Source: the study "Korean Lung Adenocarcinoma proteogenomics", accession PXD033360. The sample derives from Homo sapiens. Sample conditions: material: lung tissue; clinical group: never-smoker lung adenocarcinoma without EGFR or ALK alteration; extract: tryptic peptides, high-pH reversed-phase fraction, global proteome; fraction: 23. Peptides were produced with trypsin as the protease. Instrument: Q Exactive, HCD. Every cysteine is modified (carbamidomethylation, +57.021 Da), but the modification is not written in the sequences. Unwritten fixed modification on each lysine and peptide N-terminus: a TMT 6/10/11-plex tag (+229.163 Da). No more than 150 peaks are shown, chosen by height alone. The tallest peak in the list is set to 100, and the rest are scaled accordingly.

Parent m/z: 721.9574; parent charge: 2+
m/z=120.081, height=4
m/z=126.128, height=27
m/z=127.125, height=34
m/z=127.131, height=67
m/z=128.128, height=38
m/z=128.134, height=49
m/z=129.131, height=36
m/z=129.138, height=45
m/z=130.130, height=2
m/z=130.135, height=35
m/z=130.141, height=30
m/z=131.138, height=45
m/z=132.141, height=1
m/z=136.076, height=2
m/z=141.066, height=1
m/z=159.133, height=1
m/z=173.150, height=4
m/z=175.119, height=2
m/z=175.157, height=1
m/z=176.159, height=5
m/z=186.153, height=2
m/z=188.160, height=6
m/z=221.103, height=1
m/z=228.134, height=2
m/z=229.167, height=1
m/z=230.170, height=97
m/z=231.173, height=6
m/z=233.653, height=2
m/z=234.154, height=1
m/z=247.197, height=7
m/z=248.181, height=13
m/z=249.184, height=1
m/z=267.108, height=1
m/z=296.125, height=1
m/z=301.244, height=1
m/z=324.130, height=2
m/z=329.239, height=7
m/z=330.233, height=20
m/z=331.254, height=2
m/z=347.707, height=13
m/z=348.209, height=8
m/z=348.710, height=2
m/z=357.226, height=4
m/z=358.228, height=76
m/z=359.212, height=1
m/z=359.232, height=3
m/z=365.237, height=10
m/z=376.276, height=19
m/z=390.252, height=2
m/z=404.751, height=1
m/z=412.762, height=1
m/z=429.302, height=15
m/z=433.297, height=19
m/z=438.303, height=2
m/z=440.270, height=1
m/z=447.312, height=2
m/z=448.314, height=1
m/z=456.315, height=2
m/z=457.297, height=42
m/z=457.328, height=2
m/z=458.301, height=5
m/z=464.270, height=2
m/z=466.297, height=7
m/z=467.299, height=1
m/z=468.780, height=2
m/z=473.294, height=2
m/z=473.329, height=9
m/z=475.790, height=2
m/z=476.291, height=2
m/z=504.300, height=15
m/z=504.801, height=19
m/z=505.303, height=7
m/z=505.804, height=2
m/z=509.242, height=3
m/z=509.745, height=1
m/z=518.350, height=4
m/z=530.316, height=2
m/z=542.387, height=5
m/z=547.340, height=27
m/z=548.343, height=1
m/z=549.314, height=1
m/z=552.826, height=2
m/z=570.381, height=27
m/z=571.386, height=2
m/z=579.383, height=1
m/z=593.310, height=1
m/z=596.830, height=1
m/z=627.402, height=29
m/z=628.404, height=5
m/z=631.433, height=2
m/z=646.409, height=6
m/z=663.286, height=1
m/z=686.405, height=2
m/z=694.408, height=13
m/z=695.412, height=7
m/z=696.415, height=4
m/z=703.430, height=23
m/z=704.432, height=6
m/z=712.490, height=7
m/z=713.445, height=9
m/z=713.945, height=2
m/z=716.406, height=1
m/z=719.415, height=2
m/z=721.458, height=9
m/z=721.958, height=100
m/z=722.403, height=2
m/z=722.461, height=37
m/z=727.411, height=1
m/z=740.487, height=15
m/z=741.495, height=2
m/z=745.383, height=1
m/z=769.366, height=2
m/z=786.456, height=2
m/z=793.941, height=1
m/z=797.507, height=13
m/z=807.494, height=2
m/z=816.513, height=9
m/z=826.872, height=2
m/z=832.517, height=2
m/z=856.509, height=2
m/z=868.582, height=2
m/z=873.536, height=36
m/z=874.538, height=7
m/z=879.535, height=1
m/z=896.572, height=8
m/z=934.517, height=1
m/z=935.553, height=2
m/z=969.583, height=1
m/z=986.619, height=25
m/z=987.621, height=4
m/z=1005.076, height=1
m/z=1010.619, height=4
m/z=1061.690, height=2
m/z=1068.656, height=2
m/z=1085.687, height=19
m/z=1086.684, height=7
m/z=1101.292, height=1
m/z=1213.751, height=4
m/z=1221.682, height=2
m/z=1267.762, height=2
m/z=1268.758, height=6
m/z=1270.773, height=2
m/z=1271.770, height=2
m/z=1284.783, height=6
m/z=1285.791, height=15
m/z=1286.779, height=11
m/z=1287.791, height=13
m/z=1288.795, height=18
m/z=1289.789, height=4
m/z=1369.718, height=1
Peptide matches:
#1 QVLGLGVNGK, 99%
PTMs: only the fixed ones | Elemental formula: C59[13C]8H117N15[15N]2O17 | Calculated monoisotopic mass: 1441.9022 Da | Error: -1.4 ppm | Share of listed intensity explained: 76% | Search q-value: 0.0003 | Precursor neutral mass: 1441.900 Da | Order not fixed by the main ion series: none
Fragment assignments: 721.96 prec++, 230.17 whole tag, 358.23 b1+, 127.13 reporter, 128.13 reporter, 129.14 reporter, 131.14 reporter, 457.30 b2+, 128.13 reporter, 722.46 prec++ isotope, 873.54 y7+, 129.13 reporter, 130.14 reporter, 127.13 reporter, 130.14 reporter, 627.40 b4+, 570.38 b3+, 126.13 reporter, 547.34 y3+, 986.62 y8+, 703.43 y5+, 330.23 a1+, 433.30 y2+, 1085.69 y9+, 376.28 y1+, 740.49 b5+, 429.30 a2+, 797.51 b6+, 713.45 prec-NH3++, 816.51 y6+, 896.57 b7+, 712.49 a5+, 1086.68 y9+ isotope, 874.54 y7+ isotope, 704.43 y5+ isotope, 231.17 whole tag isotope, 646.41 y4+, 542.39 a3+, 458.30 b2+ isotope, 628.40 b4+ isotope, 1010.62 b8+, 987.62 y8+ isotope, 359.23 b1+ isotope, 868.58 a7+, 571.39 b3+ isotope, 856.51 y7-NH3+, 713.95 prec-NH3++ isotope, 530.32 y3-NH3+, 741.50 b5+ isotope, 228.13 int(GLG), 1068.66 y9-NH3+, 130.13 reporter, 686.41 y5-NH3+, 440.27 b2-NH3+, 132.14 reporter isotope, 548.34 y3+ isotope